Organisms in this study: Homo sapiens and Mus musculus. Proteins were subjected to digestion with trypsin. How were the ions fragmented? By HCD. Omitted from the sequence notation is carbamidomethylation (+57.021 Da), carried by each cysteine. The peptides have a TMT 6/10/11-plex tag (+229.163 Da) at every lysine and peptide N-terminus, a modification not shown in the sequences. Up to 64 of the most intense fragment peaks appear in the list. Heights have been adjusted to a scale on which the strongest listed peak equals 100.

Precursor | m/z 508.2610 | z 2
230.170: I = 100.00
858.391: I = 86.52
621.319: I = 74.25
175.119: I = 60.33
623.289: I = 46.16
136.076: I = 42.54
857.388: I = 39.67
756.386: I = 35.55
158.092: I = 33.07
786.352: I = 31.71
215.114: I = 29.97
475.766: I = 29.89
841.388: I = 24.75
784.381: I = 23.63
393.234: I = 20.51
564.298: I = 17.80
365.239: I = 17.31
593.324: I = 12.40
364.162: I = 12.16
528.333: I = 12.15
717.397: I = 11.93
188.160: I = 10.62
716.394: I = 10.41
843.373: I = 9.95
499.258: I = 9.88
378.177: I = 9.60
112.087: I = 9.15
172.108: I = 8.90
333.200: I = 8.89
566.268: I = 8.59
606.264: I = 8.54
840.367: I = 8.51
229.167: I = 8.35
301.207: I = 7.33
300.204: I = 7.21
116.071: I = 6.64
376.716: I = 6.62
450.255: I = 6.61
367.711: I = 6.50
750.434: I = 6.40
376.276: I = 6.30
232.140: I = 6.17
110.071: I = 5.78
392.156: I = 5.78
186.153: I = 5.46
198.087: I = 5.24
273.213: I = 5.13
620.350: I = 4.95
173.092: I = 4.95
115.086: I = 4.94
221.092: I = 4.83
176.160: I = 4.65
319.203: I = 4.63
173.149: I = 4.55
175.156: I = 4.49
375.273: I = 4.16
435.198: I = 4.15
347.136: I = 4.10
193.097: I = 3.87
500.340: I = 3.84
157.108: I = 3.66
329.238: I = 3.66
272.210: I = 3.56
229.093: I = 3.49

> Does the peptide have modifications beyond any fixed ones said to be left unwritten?
No, none.

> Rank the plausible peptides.
YGGGGYGR
ID confidence: 0.99
Other candidates: none

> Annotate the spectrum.
230.170 = cleaved tag | 621.319 = b5 | 175.119 = y1 | 623.289 = y7 | 136.076 = immonium Y | 756.386 = a6 | 158.092 = y1-17 | 215.114 = y2-17 | 784.381 = b6 | 393.234 = b1 | 564.298 = b4 | 365.239 = a1 | 593.324 = a5 | 499.258 = prec-18^2 | 378.177 = y3-17 | 112.087 = immonium R-17 | 566.268 = y6 | 606.264 = y7-17 | 450.255 = b2 | 232.140 = y2 | 221.092 = int GY | 435.198 = y4-17 | 193.097 = int GY-28 | 157.108 = y1-18 | 229.093 = int GGGG

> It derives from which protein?
Serine/arginine-rich splicing factor 2 (SRSF2, Q01130, Homo sapiens), residues 110 to 117; it is shared, with other genes numbering 1.

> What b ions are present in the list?
b1, b2, b4, b5 and b6.